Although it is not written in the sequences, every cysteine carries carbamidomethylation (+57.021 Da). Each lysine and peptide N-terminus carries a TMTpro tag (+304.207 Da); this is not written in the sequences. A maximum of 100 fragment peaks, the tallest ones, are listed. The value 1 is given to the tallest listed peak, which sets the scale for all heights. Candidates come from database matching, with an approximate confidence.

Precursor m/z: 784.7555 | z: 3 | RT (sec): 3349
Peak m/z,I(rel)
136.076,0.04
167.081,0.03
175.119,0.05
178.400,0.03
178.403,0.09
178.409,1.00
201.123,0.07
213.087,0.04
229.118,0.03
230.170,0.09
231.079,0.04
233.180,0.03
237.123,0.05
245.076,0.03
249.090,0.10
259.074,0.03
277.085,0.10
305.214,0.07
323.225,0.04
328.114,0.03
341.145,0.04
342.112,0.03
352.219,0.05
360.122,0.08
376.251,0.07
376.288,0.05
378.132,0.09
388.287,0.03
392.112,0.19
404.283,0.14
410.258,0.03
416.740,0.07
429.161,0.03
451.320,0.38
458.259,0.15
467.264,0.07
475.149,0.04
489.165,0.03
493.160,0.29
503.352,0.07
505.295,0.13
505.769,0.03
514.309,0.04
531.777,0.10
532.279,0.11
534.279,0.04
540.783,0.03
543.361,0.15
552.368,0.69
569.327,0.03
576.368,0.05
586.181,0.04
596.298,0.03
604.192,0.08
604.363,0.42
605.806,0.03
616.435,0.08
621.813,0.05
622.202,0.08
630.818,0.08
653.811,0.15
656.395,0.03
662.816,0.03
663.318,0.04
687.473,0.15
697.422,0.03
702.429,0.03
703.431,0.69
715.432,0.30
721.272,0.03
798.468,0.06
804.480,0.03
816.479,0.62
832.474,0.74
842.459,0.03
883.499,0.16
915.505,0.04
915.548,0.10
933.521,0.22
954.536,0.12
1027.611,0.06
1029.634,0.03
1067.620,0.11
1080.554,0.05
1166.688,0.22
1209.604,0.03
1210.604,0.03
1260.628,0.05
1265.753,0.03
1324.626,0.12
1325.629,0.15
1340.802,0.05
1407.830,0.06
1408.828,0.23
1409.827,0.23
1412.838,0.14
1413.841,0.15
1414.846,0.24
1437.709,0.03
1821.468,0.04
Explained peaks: 451.320 (y1), 552.368 (y2), 715.432 (y3), 816.479 (y4), 915.548 (y5), 376.251 (b1), 505.295 (b2), 604.363 (b3), 703.431 (b4), 832.474 (b5), 933.521 (b6), 1080.554 (b7), 1209.604 (b8), 1324.626 (b9), 1437.709 (b10), 697.422 (y3-18), 798.468 (y4-18), 915.505 (b6-18), 1260.628 (b9-64), 576.368 (a3), 804.480 (a5), 201.123 (int. VT), 229.118 (int. EV), 231.079 (int. TM(+15.99)-18), 245.076 (int. ED), 249.090 (int. TM(+15.99)), 259.074 (int. M(+15.99)E-18), 277.085 (int. M(+15.99)E), 360.122 (int. ETM(+15.99)-18), 378.132 (int. ETM(+15.99)), 392.112 (int. M(+15.99)ED), 493.160 (int. TM(+15.99)ED), 136.076 (imm. Y), 305.214 (intact tag), 1210.604 (b8 13C), 1325.629 (b9 13C)
Likeliest peptide: AEVVETM(+15.99)EDLVTYTK
Estimated confidence: secure
Elemental formula: C91[13C]14H172N18[15N]4O35S
Explained intensity: 52%
Cleavages seen: 14 of 14
Source protein: Vinculin (VCL, P18206)
Taxon: Homo sapiens
Observed mass: 2351.245 Da

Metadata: Biological source: Homo sapiens. The study asks whether O-acetyl-ADP-ribose, a byproduct of sirtuin deacetylation, and related metabolites bind proteins. HCT116 cell lysates were treated with water or each metabolite, heated over a temperature gradient, and the soluble proteome was quantified in one TMTpro multiplex using a proteome integral solubility (PISA) assay. The runs are basic reversed-phase fractions of that single multiplex. The proteins were cleaved with trypsin. MS/MS on Orbitrap Fusion Lumos, fragmentation by HCD.